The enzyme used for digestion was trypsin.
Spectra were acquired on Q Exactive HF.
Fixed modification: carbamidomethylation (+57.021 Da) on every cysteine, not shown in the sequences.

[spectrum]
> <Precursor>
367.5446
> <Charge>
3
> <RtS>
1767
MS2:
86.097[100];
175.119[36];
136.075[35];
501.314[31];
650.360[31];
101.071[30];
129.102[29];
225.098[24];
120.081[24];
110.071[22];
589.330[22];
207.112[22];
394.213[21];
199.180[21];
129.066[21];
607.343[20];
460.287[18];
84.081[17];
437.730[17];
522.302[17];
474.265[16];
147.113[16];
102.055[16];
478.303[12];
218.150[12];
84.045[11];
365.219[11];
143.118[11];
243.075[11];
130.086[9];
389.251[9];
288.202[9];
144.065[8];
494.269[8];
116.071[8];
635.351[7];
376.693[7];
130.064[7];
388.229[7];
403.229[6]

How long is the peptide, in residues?
9 residues in total.

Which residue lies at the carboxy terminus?
Arginine (R).

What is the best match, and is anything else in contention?
1) LLSHQFVTR	very high, 99%

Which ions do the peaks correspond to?
84.045: Q-NH3 immonium | 86.097: L/I immonium | 101.071: Q immonium | 110.071: H immonium | 120.081: F immonium | 175.119: y1 | 199.180: a2 | 394.213: y6^2 | 437.730: y7^2 | 494.269: y8^2 | 522.302: y4 | 650.360: y5

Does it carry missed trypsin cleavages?
No missed sites.

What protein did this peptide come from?
non-specific serine/threonine protein kinase (A0A7M7GI83), residues 353 to 361; the same sequence is also encoded elsewhere (other genes: 2).

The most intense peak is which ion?
m/z 86.097 is labelled L/I immonium, which refers to the immonium ion of leucine or isoleucine.